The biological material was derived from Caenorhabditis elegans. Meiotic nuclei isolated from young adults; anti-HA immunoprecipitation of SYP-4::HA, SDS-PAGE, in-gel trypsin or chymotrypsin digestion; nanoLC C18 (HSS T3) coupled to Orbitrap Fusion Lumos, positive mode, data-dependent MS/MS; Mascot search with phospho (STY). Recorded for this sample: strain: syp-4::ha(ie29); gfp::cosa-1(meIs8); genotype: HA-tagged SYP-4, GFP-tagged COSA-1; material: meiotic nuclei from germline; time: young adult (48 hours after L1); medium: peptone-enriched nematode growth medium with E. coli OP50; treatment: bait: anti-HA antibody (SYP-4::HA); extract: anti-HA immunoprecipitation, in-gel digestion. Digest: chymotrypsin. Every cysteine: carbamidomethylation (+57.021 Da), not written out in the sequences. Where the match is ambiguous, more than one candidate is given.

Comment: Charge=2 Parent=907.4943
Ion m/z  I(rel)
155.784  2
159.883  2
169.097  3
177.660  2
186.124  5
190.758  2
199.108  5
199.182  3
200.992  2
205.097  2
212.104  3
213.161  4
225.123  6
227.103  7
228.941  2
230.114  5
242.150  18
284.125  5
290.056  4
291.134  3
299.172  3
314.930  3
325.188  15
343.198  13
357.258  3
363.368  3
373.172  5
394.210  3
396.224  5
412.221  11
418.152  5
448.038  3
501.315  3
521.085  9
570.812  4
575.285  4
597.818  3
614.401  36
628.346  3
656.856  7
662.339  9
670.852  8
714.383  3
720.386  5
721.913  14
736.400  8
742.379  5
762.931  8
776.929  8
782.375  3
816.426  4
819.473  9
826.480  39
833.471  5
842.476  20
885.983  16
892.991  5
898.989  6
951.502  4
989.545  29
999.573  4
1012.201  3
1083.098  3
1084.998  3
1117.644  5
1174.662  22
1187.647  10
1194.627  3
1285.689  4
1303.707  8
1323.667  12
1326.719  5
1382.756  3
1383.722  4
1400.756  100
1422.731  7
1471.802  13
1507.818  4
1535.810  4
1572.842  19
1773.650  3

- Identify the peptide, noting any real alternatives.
  LQTAPEGKYPDGIRGVL (confident)

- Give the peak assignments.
  - 1400.756: y13
- 826.480: y8
- 614.401: y6
- 989.545: y9
- 1174.662: y11
- 1572.842: y15
- 242.150: b2
- 325.188: b3-H2O
- 343.198: b3
- 1471.802: y14
- 412.221: int PEGK
- 736.400: y14++
- 1303.707: y12
- 227.103: int PE
- 898.989: p-NH3++
- 225.123: b2-NH3
- 1117.644: y10
- 396.224: b4-H2O
- 284.125: int PEG
- 186.124: int GK
- 199.108: int PE-CO
- 230.114: int QT
- 575.285: int PEGKY
- 1383.722: y13-NH3
- 1285.689: y12-H2O
- 213.161: y2-H2O
- 1382.756: y13-H2O
- 212.104: int QT-H2O
- 169.097: int AP